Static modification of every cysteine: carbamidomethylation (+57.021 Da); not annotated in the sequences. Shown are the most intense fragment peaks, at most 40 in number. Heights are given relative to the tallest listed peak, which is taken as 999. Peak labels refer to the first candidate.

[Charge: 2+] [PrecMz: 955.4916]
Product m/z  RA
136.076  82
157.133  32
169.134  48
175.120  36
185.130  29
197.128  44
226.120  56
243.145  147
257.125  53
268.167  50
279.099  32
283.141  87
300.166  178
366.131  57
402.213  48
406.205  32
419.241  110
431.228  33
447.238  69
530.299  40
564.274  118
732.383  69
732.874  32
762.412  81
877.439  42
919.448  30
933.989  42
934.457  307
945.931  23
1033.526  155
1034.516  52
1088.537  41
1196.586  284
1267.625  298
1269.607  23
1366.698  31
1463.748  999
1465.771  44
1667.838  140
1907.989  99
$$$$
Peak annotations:
mz,ion
136.076,Y immonium
169.134,internal-PV-CO
175.120,y1
197.128,internal-PV
226.120,b2-NH3
243.145,b2
268.167,internal-PVA
283.141,b3-NH3
300.166,b3
406.205,y4
419.241,a4
431.228,internal-PVAY
447.238,b4
530.299,internal-PVAYV
564.274,y6
732.383,y15++
762.412,y8
877.439,y9
934.457,y10
1196.586,y12
1267.625,y13
1366.698,y14
1463.748,y15
1667.838,y17
Interpretation: AK[Carbamyl]GFPVAYVGDVVGTGSSR
How sure: 90%
Modifications: carbamylation on K2; Calculated monoisotopic mass: 1908.9694 Da; Source protein: Aconitate hydratase B (acnB, Q9I2V5); Residues: 228-246; Organism: Pseudomonas aeruginosa; Measured neutral mass: 1908.969 Da; Order not fixed by the main ion series: A1-K2, Y8-V9, G14-T15, G16-S18

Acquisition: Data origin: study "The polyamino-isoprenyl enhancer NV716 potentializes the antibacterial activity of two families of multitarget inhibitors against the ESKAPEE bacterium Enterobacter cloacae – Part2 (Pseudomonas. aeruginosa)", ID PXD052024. The sample under study is from Pseudomonas aeruginosa BWHPSA046. Experimental condition: strain: PAO1; material: total cell lysate; extract: streptavidin enrichment of desthiobiotin-clicked proteins. Cleavage enzyme: trypsin. Spectrometer: Q Exactive Plus. The peak lists were processed by MaxQuant, which moves fragments of known charge to their 1+ m/z.